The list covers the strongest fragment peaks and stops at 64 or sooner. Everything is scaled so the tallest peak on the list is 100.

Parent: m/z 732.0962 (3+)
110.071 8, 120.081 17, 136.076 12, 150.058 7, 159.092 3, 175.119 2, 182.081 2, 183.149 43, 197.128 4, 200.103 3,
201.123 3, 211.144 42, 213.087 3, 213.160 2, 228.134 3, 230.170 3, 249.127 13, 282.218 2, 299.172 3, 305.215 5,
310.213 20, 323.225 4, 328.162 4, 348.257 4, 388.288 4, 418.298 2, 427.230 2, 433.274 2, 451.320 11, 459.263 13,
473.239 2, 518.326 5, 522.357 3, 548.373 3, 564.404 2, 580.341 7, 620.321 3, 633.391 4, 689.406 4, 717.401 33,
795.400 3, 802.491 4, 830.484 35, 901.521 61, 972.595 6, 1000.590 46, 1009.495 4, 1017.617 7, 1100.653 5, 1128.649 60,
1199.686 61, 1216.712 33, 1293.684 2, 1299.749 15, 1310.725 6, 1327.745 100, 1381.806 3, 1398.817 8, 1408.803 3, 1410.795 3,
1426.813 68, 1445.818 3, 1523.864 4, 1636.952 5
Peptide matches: {"[+304.2071]-GAFHLAVQAQVPIVPIVM": "99%"}
Formula: C97[13C]7H169N23[15N]2O24S
Calculated mass: 2193.2669 Da
Mass error: -0.0 ppm
Backbone bonds with an ion: 15 of 17
Source protein: 1-acyl-sn-glycerol-3-phosphate acyltransferase (Agpat1, F7EQT9)
Location: 274-291
Precursor neutral mass: 2193.267 Da
Cleavage: one end was not made by the enzyme
Order taken from the database: G1-A2, P15-I16
Fragment annotation: {"b(10)": 1327.745, "b(11)": 1426.813, "b(6)": 901.521, "b(9)": 1199.686, "b(8)": 1128.649, "b(7)": 1000.590, "internal PI-CO": 183.149, "internal PI": 211.144, "b(5)": 830.484, "b(4)": 717.401, "internal VPI": 310.213, "F immonium": 120.081, "a(10)": 1299.749, "y(2)": 249.127, "y(4)": 459.263, "a(11)": 1398.817, "H immonium": 110.071, "b(3)": 580.341, "y(1)": 150.058, "b(10)-NH3": 1310.725, "a(7)": 972.595, "b(13)": 1636.952, "tag ion": 305.215, "a(8)": 1100.653, "internal QAQ": 328.162, "b(12)": 1523.864, "a(4)": 689.406, "a(5)": 802.491, "internal VP": 197.128, "b(11)-H2O": 1408.803, "internal VQ": 228.134, "internal QA": 200.103, "internal AVQ": 299.172, "internal VQAQ": 427.230, "internal IV": 213.160, "b(2)": 433.274}

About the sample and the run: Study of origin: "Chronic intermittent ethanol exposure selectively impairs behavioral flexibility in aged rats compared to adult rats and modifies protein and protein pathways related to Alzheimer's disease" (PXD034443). Sampled organism(s): Rattus norvegicus. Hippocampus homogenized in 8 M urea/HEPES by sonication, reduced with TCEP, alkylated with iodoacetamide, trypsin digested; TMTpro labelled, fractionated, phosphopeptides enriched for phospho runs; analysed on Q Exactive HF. Sample conditions: material: hippocampus; time: young adult (8 weeks old at start); tmt mix: ethanol gavage and water gavage rats; fraction: 19. Digested with trypsin. Acquisition instrument: Q Exactive HF.